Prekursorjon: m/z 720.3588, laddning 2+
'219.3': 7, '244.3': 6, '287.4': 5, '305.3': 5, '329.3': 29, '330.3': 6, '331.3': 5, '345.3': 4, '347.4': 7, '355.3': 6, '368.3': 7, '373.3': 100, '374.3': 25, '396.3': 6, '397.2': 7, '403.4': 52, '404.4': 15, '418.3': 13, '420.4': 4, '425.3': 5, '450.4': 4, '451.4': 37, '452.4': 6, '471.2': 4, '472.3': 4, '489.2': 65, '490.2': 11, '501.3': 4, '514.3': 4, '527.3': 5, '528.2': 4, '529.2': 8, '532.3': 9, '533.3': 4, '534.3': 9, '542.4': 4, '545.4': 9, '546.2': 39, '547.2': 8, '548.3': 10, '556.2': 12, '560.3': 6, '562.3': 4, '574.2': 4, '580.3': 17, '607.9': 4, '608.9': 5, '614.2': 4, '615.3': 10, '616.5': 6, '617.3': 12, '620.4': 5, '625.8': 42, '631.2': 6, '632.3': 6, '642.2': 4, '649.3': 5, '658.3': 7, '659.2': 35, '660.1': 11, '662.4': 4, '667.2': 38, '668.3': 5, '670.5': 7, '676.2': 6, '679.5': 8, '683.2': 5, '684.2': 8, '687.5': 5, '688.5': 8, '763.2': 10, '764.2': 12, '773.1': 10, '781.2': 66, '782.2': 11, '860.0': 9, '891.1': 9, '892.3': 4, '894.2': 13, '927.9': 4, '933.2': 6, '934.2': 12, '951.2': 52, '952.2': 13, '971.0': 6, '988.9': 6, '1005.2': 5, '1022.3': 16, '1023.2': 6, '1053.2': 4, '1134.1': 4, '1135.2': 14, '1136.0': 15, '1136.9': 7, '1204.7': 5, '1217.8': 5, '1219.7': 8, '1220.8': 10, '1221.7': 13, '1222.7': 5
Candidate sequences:
1) [Acetyl]-M[Oxidation]NNAGLNSEK[iTRAQ8plex] [99%]
PTMs: acetylation on the N-terminus, oxidation on M1 and an iTRAQ 8-plex tag on K10; Molecular formula: C51[13C]7H98N17[15N]O22S; Calculated monoisotopic mass: 1438.7029 Da; Matched intensity: 45%; Backbone bonds with an ion: 8 of 9; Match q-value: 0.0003; Source protein: Bleomycin hydrolase (Blmh, P70645); Location: 1-10; Order not shown by the fragments: none
Annotation:
ion	m/z
b3+	418.3
y1+	451.4
y1+ isotope	452.4
b4+	489.2
b4+ isotope	490.2
b5-NH3+	529.2
b5+	546.2
b5+ isotope	547.2
y2-H2O+	562.3
y2+	580.3
y9++	625.8
b6-NH3+	642.2
y3-H2O+	649.3
b6+	659.2
b6+ isotope	660.1
y3+	667.2
y3+ isotope	668.3
b7+	773.1
y4+	781.2
y4+ isotope	782.2
b8+	860.0
y5+	894.2
y6+	951.2
y6+ isotope	952.2
y7+	1022.3
y7+ isotope	1023.2

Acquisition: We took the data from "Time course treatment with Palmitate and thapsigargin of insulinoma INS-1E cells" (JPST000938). The sample comes from Rattus rattus. The sample: material: INS-1E insulinoma cells; strain: INS-1E. Digest: trypsin. The spectra come from LTQ Orbitrap Velos, and fragmentation was by CID. Fragment masses are of low resolution, good to about 0.5 m/z.